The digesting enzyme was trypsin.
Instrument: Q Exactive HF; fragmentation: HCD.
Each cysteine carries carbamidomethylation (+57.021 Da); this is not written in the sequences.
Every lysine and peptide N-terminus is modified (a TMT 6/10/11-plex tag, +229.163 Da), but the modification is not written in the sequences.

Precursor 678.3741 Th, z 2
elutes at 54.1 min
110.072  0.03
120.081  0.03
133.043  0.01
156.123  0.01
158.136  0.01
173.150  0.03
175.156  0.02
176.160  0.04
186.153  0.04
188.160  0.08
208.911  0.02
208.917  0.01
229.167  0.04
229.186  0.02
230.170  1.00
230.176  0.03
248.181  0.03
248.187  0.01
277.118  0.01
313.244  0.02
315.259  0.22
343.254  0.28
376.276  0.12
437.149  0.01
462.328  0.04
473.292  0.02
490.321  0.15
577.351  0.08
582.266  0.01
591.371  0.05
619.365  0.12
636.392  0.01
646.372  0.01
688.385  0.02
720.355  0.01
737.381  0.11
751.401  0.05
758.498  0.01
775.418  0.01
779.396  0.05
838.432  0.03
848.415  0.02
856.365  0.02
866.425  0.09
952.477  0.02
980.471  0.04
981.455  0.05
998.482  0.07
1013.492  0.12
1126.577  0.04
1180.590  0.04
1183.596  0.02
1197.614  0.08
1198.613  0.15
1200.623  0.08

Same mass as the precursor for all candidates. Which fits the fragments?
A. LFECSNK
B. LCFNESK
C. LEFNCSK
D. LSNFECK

A
The b and y ions that match come to 10 for A, 4 for B, 6 for C and 4 for D.

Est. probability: 99%
Assigned peaks: immonium F 120.081, immonium C(cam) 133.043, whole tag 230.170, int. FE 277.118, a1+ 315.259, b1+ 343.254, y1+ 376.276, int. FEC 437.149, a2+ 462.328, y2-NH3+ 473.292, b2+ 490.321, y3+ 577.351, a3+ 591.371, b3+ 619.365, y4-NH3+ 720.355, y4+ 737.381, a4+ 751.401, b4+ 779.396, a5+ 838.432, b5-H2O+ 848.415, b5+ 866.425, a6+ 952.477, b6+ 980.471, y6+ 1013.492